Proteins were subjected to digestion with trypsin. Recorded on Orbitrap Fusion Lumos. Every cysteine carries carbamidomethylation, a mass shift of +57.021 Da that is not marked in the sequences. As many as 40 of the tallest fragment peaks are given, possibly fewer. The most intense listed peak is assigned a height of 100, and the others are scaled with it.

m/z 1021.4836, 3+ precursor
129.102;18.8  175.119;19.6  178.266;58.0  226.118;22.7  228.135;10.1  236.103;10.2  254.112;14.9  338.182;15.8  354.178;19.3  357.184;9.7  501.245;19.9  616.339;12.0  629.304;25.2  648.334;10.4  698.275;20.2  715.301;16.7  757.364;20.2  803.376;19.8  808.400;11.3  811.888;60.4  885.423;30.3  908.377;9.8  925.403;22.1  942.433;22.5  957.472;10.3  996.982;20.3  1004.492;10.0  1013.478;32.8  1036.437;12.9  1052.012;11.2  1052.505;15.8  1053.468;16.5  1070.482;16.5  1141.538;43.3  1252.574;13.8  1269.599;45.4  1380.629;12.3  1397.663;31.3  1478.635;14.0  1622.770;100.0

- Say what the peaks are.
  y1 +R 175.119; y2 +Y 338.182; y3 +Y 501.245; y4 +Q 629.304; y5 +Q 757.364; y6 +Q 885.423; y7 +Q 1013.478; y8 +Q 1141.538; y9 +Q 1269.599; y10 +Q 1397.663; y12 +PQ 1622.770; y12²⁺ 811.888; y16²⁺ 996.982; b7 715.301; b9 +NI 942.433; b10 +Q 1070.482; y9-NH3 1252.574; y10-NH3 1380.629; y12-NH3²⁺ 803.376; y17-H2O²⁺ 1052.012; y17-NH3²⁺ 1052.505; b7-NH3 698.275; b9-NH3 925.403; b10-NH3 1053.468; internal QP 226.118; internal NI 228.135; internal PQQ 354.178

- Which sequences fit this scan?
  {"NGNDSNINIQPSSVPQQQQQQQQYYR": "near certain, 99%"}

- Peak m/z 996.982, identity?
  Peak m/z 996.982 -> y16²⁺: the last 16 residues (PSSVPQQQQQQQQYYR), charge 2+.